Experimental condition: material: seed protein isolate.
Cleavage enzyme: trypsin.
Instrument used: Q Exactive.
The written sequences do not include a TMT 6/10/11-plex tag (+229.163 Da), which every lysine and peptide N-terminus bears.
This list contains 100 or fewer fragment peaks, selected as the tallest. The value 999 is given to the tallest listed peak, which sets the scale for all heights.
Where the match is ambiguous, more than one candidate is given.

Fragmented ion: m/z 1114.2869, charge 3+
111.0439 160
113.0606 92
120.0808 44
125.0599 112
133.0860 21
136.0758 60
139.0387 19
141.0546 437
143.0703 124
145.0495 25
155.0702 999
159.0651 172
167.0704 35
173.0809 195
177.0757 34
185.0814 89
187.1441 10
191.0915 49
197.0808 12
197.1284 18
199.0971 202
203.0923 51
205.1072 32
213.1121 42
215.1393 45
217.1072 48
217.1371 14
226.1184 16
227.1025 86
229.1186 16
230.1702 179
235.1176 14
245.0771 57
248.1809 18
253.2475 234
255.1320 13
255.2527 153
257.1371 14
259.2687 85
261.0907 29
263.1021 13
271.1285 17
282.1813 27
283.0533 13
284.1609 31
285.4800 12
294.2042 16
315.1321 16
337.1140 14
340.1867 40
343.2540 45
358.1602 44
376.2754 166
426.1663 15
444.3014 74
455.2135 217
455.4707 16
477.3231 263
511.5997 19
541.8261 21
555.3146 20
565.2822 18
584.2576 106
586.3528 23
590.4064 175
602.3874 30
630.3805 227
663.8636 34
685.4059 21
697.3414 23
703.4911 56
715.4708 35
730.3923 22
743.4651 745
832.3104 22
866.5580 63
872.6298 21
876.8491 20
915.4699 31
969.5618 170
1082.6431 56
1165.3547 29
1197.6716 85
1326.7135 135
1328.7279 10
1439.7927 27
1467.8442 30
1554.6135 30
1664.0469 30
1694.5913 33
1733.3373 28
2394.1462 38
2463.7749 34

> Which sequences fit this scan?
* LTWLPELDELVSLTLMEFDYLITK (0.99)

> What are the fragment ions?
120.0808 imm(F)
136.0758 imm(Y)
230.1702 whole tag
340.1867 internal-LPE
343.2540 b1
358.1602 internal-ELD
376.2754 y1
426.1663 internal-FDY
444.3014 b2
455.2135 internal-PELD
477.3231 y2
584.2576 internal-PELDE
590.4064 y3
602.3874 a3
630.3805 b3
697.3414 internal-PELDEL
703.4911 y4
715.4708 a4
743.4651 b4
866.5580 y5
969.5618 b6
1082.6431 b7
1197.6716 b8
1326.7135 b9
1439.7927 b10

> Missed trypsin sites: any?
None.